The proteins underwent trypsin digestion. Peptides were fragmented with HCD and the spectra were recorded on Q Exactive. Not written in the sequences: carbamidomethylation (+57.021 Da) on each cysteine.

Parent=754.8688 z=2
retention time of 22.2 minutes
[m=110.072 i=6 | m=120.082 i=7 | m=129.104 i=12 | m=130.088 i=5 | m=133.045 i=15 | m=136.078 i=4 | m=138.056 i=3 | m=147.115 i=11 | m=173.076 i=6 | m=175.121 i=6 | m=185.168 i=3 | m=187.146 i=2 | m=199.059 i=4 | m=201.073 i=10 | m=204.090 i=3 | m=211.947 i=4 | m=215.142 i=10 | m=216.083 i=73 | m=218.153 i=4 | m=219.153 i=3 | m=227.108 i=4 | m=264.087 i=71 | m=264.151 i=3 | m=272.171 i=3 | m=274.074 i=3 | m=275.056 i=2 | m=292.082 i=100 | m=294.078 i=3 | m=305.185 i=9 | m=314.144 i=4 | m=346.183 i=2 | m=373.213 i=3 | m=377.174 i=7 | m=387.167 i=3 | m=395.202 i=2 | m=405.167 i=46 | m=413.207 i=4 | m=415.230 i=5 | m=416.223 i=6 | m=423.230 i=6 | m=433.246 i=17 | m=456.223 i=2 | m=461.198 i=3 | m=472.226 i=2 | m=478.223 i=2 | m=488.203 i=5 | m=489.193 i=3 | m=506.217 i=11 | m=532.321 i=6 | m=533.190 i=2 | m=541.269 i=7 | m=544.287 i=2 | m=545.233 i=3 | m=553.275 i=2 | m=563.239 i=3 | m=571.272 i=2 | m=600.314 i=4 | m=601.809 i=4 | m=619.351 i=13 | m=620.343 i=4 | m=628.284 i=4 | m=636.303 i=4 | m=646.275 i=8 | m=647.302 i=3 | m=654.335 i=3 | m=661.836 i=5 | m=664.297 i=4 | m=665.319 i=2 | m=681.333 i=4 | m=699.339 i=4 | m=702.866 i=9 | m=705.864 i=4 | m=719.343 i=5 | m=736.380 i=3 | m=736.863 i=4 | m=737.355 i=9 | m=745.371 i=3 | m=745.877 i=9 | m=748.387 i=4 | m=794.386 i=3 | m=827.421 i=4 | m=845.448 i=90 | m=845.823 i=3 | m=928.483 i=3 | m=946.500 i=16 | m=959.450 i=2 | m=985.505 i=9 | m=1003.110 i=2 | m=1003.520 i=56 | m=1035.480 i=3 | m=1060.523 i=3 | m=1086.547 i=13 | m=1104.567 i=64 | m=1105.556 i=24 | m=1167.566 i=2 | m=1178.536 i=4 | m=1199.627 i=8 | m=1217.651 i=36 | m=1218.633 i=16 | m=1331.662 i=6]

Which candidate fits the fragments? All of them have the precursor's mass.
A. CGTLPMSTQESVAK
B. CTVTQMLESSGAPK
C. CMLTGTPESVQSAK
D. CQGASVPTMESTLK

Answer: C

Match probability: 99%
Interpreted peaks: 129.104 y1-18, 130.088 y1-17, 133.045 a1, 147.115 y1, 187.146 internal LT-28, 215.142 internal LT, 218.153 y2, 227.108 internal PE, 264.087 a2, 274.074 b2-18, 292.082 b2, 305.185 y3, 346.183 internal MLT, 373.213 internal LTGT, 377.174 a3, 405.167 b3, 413.207 internal PESV, 415.230 y4-18, 416.223 y4-17, 423.230 y8^2+, 433.246 y4, 478.223 a4, 488.203 b4-18, 506.217 b4, 532.321 y5, 541.269 internal PESVQ, 545.233 b5-18, 563.239 b5, 619.351 y6, 646.275 b6-18, 664.297 b6, 748.387 y7, 845.448 y8, 928.483 y9-18, 946.500 y9, 985.505 y10-18, 1003.520 y10, 1086.547 y11-18, 1104.567 y11, 1199.627 y12-18, 1217.651 y12, 1331.662 y13-17